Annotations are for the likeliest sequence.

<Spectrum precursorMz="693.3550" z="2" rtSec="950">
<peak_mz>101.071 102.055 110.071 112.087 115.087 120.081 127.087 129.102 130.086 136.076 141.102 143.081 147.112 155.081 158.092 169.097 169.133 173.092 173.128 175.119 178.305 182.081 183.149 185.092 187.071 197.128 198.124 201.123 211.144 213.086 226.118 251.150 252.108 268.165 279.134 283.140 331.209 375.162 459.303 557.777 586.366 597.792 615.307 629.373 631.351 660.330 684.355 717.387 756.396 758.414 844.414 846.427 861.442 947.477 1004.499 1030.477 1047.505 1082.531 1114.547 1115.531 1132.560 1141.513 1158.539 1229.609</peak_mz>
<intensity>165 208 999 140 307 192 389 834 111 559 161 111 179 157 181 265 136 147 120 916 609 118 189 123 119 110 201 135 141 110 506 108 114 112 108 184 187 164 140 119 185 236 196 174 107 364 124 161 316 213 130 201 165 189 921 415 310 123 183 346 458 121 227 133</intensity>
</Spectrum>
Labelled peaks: nothing assigned
Peptide call: not identified
Neutral mass: 1384.695 Da

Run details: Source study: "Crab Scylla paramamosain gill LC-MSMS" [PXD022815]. Sample from Scylla paramamosain. The sample was digested using trypsin. Peptides were fragmented with HCD and the spectra were recorded on Orbitrap Fusion Lumos.